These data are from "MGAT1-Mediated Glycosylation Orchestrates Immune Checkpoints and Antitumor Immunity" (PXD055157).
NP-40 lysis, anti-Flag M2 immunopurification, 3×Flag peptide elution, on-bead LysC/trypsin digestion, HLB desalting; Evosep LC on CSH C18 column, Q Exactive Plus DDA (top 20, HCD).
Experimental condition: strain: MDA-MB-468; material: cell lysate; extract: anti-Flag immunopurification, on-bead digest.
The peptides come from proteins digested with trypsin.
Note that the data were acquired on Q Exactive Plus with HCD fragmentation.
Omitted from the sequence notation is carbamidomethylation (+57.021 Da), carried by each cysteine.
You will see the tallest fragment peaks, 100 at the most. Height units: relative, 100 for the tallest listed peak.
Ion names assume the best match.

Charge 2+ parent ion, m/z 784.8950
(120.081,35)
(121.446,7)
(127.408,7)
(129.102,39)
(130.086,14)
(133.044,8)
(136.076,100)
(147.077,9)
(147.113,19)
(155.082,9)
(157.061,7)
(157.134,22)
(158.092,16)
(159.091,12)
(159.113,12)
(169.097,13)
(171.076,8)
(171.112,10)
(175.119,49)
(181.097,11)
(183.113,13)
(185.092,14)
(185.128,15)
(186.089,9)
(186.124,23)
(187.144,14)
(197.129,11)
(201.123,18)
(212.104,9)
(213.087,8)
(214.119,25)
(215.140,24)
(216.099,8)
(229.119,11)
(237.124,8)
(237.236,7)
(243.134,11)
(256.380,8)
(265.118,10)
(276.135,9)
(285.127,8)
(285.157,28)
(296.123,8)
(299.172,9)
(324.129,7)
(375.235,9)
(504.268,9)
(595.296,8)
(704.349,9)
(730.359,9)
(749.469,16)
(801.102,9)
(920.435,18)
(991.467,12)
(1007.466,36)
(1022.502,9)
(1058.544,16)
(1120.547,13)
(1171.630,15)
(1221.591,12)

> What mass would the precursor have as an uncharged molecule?
1567.775 Da, obtained as 2 × (m/z − 1.00728).

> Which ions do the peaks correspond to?
175.119,y1
375.235,y3
920.435,y8
1007.466,y9
1120.547,y10
1221.591,y11
185.128,b2
158.092,y1-NH3
157.134,a2
136.076,immonium Y

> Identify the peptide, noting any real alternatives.
ALYTLSGETEELSR (near certain)

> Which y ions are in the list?
y1, y3, y8, y9, y10 and y11.